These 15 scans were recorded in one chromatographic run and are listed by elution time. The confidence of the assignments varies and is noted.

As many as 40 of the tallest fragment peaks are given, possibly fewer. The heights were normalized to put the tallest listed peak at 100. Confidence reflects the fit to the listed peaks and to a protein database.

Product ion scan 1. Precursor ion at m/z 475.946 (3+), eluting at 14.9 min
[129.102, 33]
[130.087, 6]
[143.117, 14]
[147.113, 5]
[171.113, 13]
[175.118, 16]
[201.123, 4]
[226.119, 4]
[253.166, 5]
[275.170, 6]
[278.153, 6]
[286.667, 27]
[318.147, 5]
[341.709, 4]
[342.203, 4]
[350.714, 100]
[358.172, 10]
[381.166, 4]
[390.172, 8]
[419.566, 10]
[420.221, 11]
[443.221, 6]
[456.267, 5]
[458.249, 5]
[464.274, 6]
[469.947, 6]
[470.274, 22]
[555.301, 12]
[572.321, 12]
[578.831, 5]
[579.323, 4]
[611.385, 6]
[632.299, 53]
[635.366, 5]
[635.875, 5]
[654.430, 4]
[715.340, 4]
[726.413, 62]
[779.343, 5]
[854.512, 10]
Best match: IRLVEDKPGSRR, probability 0.90
PTMs: none | Elemental formula: C60H108N22O18 | Cleavages seen: 5 of 11
Identified fragments:
y1 +R: 175.118
y5: 572.321
y5^2+: 286.667
y6^2+ +K: 350.714
y10^2+: 578.831
b5: 611.385
b6 +D: 726.413
b7 +K: 854.512
y4-NH3: 458.249
y5-NH3: 555.301
y5-NH3^2+: 278.153
y6-H2O^2+: 341.709
y6-NH3^2+: 342.203
b2-NH3: 253.166
p-H2O^3+: 469.947
p-NH3^3+: 470.274

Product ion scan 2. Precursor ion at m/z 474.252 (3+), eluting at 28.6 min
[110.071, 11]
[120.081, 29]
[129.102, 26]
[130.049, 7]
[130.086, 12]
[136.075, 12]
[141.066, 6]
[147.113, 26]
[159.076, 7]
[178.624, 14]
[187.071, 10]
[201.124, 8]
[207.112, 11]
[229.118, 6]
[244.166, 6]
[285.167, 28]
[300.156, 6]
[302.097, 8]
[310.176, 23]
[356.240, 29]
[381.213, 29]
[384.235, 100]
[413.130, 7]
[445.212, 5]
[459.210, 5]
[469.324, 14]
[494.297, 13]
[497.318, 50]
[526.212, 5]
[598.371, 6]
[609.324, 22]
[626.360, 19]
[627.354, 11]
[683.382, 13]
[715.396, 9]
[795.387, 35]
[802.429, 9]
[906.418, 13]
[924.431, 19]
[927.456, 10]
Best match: RQVLEGEDIAYK, probability 0.99
PTMs: none | Elemental formula: C62H101N17O21 | Cleavages seen: 10 of 11 | Protein match: Lamin-B2 (Lmnb2, P21619) | Protein's organism: Mus musculus
Identified fragments:
y1 +K: 147.113
y2 +Y: 310.176
y3 +A: 381.213
y4 +I: 494.297
y5 +D: 609.324
y7 +GE: 795.387
y8 +E: 924.431
b2 +RQ: 285.167
b3 +V: 384.235
b4 +L: 497.318
b5 +E: 626.360
b6 +G: 683.382
b8 +ED: 927.456
y1-H2O: 129.102
y1-NH3: 130.086
y8-H2O: 906.418
a3: 356.240
a4: 469.324
a5: 598.371
internal EG-CO: 159.076
internal EG: 187.071
internal DI-CO: 201.124
internal DI: 229.118
internal LEG: 300.156
internal GED: 302.097
Y immonium: 136.075

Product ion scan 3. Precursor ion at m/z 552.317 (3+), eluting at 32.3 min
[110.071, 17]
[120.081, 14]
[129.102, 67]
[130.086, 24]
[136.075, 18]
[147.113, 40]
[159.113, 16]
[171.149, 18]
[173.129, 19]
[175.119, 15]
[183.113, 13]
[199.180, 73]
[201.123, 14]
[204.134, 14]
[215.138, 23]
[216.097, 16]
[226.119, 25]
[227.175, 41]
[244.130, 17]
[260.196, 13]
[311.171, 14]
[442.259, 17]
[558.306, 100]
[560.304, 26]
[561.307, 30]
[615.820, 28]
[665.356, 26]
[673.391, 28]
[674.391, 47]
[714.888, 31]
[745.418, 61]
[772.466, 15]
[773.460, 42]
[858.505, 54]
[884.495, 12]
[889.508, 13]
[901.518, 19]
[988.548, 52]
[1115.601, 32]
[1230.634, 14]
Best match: LLVVDPETDERLKK, probability 0.90
PTMs: none | Elemental formula: C73H127N19O24 | Cleavages seen: 6 of 13
Identified fragments:
y1 +K: 147.113
y7: 889.508
y9 +PE: 1115.601
y9^2+: 558.306
y10 +D: 1230.634
y10^2+: 615.820
y11^2+ +V: 665.356
y12^2+ +V: 714.888
b2 +LL: 227.175
y1-H2O: 129.102
y1-NH3: 130.086
a2: 199.180

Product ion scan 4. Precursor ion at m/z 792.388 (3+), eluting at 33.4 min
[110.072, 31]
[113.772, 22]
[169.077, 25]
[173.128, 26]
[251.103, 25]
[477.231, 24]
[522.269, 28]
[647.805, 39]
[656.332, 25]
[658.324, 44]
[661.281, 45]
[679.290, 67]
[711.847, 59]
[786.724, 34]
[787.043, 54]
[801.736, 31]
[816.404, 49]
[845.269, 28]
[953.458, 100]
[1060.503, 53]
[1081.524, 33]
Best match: SLNNFRAEQPHQHAMYYLR, probability 0.60
Identified fragments:
y6: 816.404
y7 +H: 953.458
y7^2+: 477.231
y8 +Q: 1081.524
y10^2+ +PH: 658.324
b9: 1060.503
b11^2+ +PH: 647.805
b12^2+ +Q: 711.847
a2: 173.128
p-NH3^3+: 786.724
H immonium: 110.072

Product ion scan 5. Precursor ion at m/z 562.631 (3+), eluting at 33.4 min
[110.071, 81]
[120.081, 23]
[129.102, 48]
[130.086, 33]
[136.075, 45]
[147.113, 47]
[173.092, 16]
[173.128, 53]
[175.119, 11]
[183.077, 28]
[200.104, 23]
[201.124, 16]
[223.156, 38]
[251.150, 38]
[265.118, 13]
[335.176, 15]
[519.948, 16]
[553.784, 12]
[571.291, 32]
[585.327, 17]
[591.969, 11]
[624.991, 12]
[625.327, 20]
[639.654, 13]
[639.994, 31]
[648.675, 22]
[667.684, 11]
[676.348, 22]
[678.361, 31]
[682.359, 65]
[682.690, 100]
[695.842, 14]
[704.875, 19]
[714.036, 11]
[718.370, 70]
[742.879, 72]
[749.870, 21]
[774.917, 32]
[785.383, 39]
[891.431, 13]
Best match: HLYELNRTNPIGMK, probability 0.90
PTMs: none | Elemental formula: C74H120N22O21S | Cleavages seen: 6 of 13
Identified fragments:
y1 +K: 147.113
y3 +GM: 335.176
y12^2+: 718.370
y13^2+ +L: 774.917
b2 +HL: 251.150
b9^2+: 571.291
b11^2+ +PI: 676.348
b12^2+ +G: 704.875
y1-H2O: 129.102
y1-NH3: 130.086
a2: 223.156
H immonium: 110.071
Y immonium: 136.075

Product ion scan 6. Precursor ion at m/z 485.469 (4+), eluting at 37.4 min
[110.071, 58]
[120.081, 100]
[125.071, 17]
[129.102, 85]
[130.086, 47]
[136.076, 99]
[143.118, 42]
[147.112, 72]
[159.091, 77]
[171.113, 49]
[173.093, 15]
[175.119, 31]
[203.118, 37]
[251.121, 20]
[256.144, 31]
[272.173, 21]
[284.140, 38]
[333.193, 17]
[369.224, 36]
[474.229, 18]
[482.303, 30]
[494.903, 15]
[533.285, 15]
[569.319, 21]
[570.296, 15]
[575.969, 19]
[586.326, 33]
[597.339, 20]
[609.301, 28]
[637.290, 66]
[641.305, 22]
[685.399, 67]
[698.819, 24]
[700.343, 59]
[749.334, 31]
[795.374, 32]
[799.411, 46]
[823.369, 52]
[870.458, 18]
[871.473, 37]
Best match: FMYTDWADRHNPETR, probability 0.90
PTMs: none | Elemental formula: C85H119N25O26S | Cleavages seen: 4 of 14
Identified fragments:
y1 +R: 175.119
y10^2+: 641.305
y11^2+ +D: 698.819
y12^2+ +T: 749.334
a2: 251.121
H immonium: 110.071
F immonium: 120.081
Y immonium: 136.076
W immonium: 159.091

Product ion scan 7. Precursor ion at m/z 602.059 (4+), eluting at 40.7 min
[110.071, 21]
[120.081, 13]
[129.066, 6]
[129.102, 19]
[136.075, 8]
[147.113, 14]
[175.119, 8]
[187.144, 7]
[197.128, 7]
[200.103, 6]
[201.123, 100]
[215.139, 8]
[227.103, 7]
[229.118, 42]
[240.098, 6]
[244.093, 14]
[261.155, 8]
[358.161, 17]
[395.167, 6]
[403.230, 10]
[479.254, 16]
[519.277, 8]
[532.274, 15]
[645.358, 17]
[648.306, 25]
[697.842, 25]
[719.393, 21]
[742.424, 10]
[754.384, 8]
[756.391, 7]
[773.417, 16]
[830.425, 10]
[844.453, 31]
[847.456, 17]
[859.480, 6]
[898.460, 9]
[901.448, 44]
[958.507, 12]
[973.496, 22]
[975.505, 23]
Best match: LTLEQGQQLVAEGHPGANQASTR, probability 0.90
PTMs: none | Elemental formula: C100H165N33O36 | Cleavages seen: 6 of 22 | Protein match: Spectrin beta chain (Sptbn2, Q68FG2) | Protein's organism: Mus musculus
Identified fragments:
y1 +R: 175.119
y9: 901.448
y13^2+: 648.306
y14^2+ +V: 697.842
y15^2+ +L: 754.384
b2 +LT: 215.139
b8: 898.460
b2-H2O: 197.128
a2: 187.144
internal AEGH: 395.167
H immonium: 110.071
Further peaks fit a co-eluting peptide: DLEAQIEAANK (2+), giving y1 147.113, b2 229.118, y2 261.155, b3 358.161, y4 403.230, y5 532.274, y6 645.358, y7 773.417, y8 844.453, y9 973.496

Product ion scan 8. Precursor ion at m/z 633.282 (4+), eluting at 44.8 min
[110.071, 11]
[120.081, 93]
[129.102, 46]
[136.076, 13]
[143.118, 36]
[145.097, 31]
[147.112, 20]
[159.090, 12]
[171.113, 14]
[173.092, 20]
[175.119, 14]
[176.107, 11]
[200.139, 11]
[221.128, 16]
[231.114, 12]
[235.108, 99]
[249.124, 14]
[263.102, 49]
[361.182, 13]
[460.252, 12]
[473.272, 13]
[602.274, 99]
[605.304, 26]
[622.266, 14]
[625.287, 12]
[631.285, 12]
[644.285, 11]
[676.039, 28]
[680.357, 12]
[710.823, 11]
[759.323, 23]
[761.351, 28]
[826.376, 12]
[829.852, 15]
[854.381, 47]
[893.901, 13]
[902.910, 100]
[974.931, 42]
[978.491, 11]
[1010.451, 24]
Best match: DFFTAGSPGETAFRATDHGSESDK, probability 0.90
PTMs: none | Elemental formula: C108H156N30O41 | Cleavages seen: 11 of 23
Identified fragments:
y1 +K: 147.112
y6: 622.266
y7 +H: 759.323
y13^2+: 710.823
y14^2+ +T: 761.351
y16^2+ +GE: 854.381
y17^2+ +P: 902.910
y17^3+: 602.274
y18^3+ +S: 631.285
y19^2+ +G: 974.931
y20^2+ +A: 1010.451
b2 +DF: 263.102
y1-H2O: 129.102
y17-H2O^2+: 893.901
a2: 235.108
internal TA-CO: 145.097
internal TA: 173.092
internal FT-CO: 221.128
internal FT-H2O: 231.114
internal FT: 249.124
H immonium: 110.071
F immonium: 120.081

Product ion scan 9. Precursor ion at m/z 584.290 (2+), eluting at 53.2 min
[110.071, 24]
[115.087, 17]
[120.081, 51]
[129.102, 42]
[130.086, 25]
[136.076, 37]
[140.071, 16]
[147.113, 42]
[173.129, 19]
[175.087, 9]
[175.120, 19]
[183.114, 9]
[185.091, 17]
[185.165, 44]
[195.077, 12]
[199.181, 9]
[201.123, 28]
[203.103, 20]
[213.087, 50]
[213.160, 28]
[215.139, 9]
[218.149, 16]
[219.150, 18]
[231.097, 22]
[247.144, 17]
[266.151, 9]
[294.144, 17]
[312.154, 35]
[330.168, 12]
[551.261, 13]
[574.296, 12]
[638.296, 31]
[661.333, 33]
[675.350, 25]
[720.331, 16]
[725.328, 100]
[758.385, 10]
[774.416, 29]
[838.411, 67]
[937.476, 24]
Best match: ETVLSSWM[Oxidation]AK, probability 0.99
PTMs: oxidation on M8 | Elemental formula: C51H82N12O17S | Cleavages seen: 7 of 9
Identified fragments:
y1 +K: 147.113
y2 +A: 218.149
y4 +WM[Oxidation]: 551.261
y5 +S: 638.296
y6 +S: 725.328
y7 +L: 838.411
y8 +V: 937.476
b2 +ET: 231.097
b3 +V: 330.168
y1-H2O: 129.102
y1-NH3: 130.086
y2-NH3: 201.123
y5-CH4SO: 574.296
y6-CH4SO: 661.333
y7-CH4SO: 774.416
b2-H2O: 213.087
b3-H2O: 312.154
a2: 203.103
internal VL-CO: 185.165
internal VL: 213.160

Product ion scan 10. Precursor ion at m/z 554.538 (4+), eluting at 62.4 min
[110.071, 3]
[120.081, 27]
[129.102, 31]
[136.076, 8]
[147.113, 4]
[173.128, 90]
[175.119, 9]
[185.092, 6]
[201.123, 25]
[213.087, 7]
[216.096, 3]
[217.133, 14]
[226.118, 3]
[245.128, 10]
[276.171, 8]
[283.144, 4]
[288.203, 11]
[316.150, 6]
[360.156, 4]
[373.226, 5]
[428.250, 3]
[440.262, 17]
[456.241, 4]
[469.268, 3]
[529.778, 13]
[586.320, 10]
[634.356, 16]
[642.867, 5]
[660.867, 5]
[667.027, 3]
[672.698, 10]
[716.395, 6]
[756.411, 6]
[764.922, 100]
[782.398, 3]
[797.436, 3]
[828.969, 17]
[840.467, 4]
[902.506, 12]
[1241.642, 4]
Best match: SQPSYDRPSFLPPGPGLMLR, probability 0.90
PTMs: none | Elemental formula: C100H155N27O28S | Cleavages seen: 6 of 19 | Protein match: SH3 and multiple ankyrin repeat domains protein 1 (Shank1, D3YZU1) | Protein's organism: Mus musculus
Identified fragments:
y1 +R: 175.119
y2 +L: 288.203
y8: 840.467
y9^2+ +P: 469.268
y12^2+ +SFL: 642.867
b2 +SQ: 216.096
y12-NH3^2+: 634.356
F immonium: 120.081
Y immonium: 136.076

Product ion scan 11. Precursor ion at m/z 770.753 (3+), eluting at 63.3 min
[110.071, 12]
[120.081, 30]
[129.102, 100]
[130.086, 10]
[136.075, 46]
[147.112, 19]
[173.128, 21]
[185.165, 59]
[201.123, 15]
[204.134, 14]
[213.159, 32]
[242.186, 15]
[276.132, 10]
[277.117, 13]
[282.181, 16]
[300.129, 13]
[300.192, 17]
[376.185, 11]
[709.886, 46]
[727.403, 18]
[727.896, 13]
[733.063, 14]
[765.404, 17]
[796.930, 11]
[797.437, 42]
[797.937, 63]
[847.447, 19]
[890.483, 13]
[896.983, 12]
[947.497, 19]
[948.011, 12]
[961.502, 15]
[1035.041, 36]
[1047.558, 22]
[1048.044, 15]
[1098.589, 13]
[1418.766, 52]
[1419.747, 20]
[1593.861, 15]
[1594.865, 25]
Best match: LKFEVFQPGDYIIREGTIGK, probability 0.90
PTMs: none | Elemental formula: C108H168N26O30 | Cleavages seen: 8 of 19
Identified fragments:
y1 +K: 147.112
y2 +G: 204.134
y13: 1418.766
y13^2+: 709.886
y15^2+ +FQ: 847.447
y16^2+ +V: 896.983
y17^2+ +E: 961.502
y18^2+ +F: 1035.041
y19^3+ +K: 733.063
b2 +LK: 242.186
y1-H2O: 129.102
y1-NH3: 130.086
y3-NH3: 300.192
y4-NH3^2+: 201.123
y14-NH3^2+: 765.404
internal FEV: 376.185
F immonium: 120.081
Y immonium: 136.075

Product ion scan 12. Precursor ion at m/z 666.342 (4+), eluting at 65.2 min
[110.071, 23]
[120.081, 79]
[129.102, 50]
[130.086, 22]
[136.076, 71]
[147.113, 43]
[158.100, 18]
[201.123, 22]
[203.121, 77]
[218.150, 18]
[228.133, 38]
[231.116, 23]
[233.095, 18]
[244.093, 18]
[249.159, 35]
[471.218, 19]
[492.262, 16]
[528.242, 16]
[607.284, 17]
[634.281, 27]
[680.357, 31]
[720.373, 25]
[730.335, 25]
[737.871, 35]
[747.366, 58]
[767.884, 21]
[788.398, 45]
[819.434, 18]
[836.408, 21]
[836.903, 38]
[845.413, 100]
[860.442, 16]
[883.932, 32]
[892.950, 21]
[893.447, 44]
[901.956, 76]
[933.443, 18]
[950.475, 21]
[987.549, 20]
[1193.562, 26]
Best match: YINENLIINTDELGRDC[Carbamidomethyl]LINAAK, probability 0.90
PTMs: carbamidomethylation on C17 | Elemental formula: C114H188N32O39S | Cleavages seen: 9 of 22 | Protein match: T-complex protein 1 subunit alpha (Tcp1, P11983) | Protein's organism: Mus musculus
Identified fragments:
y1 +K: 147.113
y2 +A: 218.150
y12^2+: 680.357
y13^2+ +D: 737.871
y14^2+ +T: 788.398
y15^2+ +N: 845.413
y16^2+ +I: 901.956
b5: 634.281
b6 +L: 747.366
b7 +I: 860.442
y1-H2O: 129.102
y1-NH3: 130.086
y2-NH3: 201.123
y15-H2O^2+: 836.408
y15-NH3^2+: 836.903
y16-H2O^2+: 892.950
y16-NH3^2+: 893.447
b6-NH3: 730.335
a2: 249.159
internal IN: 228.133
internal NE: 244.093
internal INEN: 471.218
Y immonium: 136.076

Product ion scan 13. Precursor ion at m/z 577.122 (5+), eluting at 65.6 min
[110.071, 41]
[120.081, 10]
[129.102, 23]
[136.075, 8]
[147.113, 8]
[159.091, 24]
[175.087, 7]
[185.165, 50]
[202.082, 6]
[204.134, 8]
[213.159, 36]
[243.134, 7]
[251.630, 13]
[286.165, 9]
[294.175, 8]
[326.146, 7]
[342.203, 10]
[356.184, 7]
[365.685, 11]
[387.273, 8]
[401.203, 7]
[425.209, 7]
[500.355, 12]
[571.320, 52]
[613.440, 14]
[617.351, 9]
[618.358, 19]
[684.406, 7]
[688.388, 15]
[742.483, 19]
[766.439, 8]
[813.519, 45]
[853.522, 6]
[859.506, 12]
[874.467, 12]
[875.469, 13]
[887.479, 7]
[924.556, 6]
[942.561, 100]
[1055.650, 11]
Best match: HVHQIDAVLLSHPDPLHLGALPFAVGK, probability 0.90
PTMs: none | Elemental formula: C134H209N37O34 | Cleavages seen: 8 of 26 | Protein match: Cleavage and polyadenylation specificity factor subunit 2 (Cpsf2, O35218) | Protein's organism: Mus musculus
Identified fragments:
y1 +K: 147.113
y2 +G: 204.134
y6: 618.358
y9 +GAL: 859.506
y15^2+: 766.439
b4^2+: 251.630
b6^2+ +ID: 365.685
b7^2+ +A: 401.203
y1-H2O: 129.102
b3-H2O: 356.184
H immonium: 110.071
F immonium: 120.081
Further peaks fit a co-eluting peptide: VLEAELLVLR (2+), giving b2 213.159, b3 342.203, y3 387.273, y4 500.355, y5 613.440, y6 742.483, y7 813.519, y8 942.561, y9 1055.650

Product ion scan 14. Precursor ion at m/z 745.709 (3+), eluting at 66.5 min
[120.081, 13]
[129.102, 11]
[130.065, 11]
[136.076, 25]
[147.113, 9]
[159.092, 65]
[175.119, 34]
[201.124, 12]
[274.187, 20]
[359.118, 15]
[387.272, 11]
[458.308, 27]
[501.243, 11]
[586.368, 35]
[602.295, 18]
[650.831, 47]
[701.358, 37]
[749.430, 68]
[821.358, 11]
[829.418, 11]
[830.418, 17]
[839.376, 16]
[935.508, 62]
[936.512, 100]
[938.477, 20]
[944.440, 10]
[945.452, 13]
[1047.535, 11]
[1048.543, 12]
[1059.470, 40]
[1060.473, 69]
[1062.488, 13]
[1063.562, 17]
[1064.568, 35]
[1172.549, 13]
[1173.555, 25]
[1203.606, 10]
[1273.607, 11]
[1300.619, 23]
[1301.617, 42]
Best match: SREQTVQDDLQWYQALVR, probability 0.99
PTMs: none | Elemental formula: C97H151N29O32 | Cleavages seen: 14 of 17 | Protein match: Metabotropic glycine receptor (Gpr158, Q8C419) | Protein's organism: Mus musculus
Identified fragments:
y1 +R: 175.119
y2 +V: 274.187
y3 +L: 387.272
y4 +A: 458.308
y5 +Q: 586.368
y6 +Y: 749.430
y7 +W: 935.508
y8 +Q: 1063.562
b4: 501.243
b5 +T: 602.295
b6 +V: 701.358
b7 +Q: 829.418
b8 +D: 944.440
b9 +D: 1059.470
b10 +L: 1172.549
b11 +Q: 1300.619
internal TV: 201.124
internal QDD: 359.118
Y immonium: 136.076
W immonium: 159.092

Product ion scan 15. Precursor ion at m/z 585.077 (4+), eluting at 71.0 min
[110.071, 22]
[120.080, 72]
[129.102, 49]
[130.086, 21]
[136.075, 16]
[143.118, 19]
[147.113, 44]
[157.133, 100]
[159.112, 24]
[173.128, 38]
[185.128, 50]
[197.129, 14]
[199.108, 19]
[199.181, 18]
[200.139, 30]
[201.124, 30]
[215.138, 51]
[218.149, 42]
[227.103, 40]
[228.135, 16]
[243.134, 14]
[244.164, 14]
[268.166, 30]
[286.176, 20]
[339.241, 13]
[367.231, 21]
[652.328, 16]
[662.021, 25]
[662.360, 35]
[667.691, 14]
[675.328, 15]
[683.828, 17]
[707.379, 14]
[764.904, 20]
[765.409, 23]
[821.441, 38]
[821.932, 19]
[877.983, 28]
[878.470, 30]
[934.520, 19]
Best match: LENLLLLDLQHNRLSDGVFK, probability 0.99
PTMs: none | Elemental formula: C105H173N29O31 | Cleavages seen: 10 of 19
Identified fragments:
y1 +K: 147.113
y3^2+ +VF: 197.129
y6 +SDG: 652.328
y7 +L: 765.409
y12^2+: 707.379
y13^2+ +D: 764.904
y14^2+ +L: 821.441
y15^2+ +L: 877.983
y16^2+ +L: 934.520
b2 +LE: 243.134
y1-H2O: 129.102
y1-NH3: 130.086
a2: 215.138
H immonium: 110.071
F immonium: 120.080

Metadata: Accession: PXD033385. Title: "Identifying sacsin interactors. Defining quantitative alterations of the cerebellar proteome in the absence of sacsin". Species in the dataset: Homo sapiens and Mus musculus. The sample: strain: C57BL/6; material: cerebellum; genotype: wild type; extract: whole tissue lysate (8 M urea); method: Orbitrap Exploris 480. Cleavage enzyme: trypsin. The data were collected using HCD fragmentation.